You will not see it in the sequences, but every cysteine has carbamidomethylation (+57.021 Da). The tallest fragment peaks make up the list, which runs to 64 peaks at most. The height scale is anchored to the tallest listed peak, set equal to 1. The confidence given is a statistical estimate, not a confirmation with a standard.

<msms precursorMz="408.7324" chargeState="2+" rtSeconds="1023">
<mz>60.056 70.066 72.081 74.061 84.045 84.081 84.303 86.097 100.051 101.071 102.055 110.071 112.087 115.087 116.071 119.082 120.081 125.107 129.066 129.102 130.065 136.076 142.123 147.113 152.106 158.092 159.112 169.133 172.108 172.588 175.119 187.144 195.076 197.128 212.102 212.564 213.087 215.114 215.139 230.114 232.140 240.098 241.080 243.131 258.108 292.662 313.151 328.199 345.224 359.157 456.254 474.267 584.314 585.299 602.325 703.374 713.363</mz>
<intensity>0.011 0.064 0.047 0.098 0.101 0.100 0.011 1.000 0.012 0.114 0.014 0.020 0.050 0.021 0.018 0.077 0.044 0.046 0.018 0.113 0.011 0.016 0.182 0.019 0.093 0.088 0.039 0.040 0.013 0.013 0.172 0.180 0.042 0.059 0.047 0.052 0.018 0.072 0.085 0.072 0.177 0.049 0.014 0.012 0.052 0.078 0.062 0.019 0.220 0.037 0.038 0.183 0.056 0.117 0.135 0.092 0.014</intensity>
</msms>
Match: LTQEIGR
Estimated probability: 0.99
Mods: none
Elemental formula: C34H61N11O12
Calculated monoisotopic mass: 815.4501 Da
Precursor mass error: +0.2 ppm
Share of listed intensity explained: 73%
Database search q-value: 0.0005
From protein: Lon protease (lon, N0B9R5)
Measured neutral mass: 815.450 Da
Interpreted peaks: 175.119 y1; 232.140 y2; 345.224 y3; 474.267 y4; 602.325 y5; 703.374 y6; 215.139 b2; 158.092 y1-NH3; 215.114 y2-NH3; 328.199 y3-NH3; 456.254 y4-H2O; 584.314 y5-H2O; 585.299 y5-NH3; 292.662 y5-H2O++; 197.128 b2-H2O; 187.144 a2; 212.102 int. TQ-H2O; 230.114 int. TQ; 240.098 int. QE-H2O; 258.108 int. QE; 359.157 int. TQE; 74.061 Imm-T; 84.045 Imm-E-H2O; 86.097 Imm-L/I; 101.071 Imm-Q; 102.055 Imm-E; 112.087 Imm-R-NH3

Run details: The sample originates from Hyphomicrobium sp. MC8b. enzyme=trypsin. The peptides were measured on Q Exactive HF.